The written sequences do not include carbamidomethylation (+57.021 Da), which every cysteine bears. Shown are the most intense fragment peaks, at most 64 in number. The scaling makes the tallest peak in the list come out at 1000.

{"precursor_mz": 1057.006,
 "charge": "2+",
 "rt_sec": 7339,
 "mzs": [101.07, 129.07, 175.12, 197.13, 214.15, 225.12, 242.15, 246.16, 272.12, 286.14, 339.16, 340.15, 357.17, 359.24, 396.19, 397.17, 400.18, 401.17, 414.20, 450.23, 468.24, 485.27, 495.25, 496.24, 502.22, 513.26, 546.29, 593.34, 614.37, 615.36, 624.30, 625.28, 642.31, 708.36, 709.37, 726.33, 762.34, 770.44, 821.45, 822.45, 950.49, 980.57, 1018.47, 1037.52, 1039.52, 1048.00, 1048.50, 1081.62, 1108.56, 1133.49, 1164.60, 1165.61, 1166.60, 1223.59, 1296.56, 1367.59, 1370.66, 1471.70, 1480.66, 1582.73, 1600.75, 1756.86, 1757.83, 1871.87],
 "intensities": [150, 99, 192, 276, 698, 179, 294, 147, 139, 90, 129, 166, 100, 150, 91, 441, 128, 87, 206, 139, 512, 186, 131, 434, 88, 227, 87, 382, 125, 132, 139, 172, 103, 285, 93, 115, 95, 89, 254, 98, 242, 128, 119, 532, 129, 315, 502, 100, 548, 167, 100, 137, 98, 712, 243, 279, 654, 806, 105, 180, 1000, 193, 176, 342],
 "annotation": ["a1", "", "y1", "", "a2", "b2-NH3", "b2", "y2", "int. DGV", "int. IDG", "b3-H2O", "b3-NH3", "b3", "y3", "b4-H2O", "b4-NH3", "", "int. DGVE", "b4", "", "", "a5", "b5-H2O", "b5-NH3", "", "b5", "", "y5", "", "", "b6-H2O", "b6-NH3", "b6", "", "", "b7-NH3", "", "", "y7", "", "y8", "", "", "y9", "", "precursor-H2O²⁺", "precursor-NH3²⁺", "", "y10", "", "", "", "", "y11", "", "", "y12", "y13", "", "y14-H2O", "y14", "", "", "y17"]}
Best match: QIDGVETFDASELDSFLAR, 0.99
Modifications: none
Chemical formula: C92H141N23O34
Matched intensity: 73%
Bond coverage: 15 of 18
Measured neutral mass: 2111.997 Da

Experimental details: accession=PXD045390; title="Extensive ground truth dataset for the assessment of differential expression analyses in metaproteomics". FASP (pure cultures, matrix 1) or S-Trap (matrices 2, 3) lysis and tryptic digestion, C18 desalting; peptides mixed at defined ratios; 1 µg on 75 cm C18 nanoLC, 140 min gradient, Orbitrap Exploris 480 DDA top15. The proteins underwent trypsin digestion. Measured on Orbitrap Exploris 480 (HCD).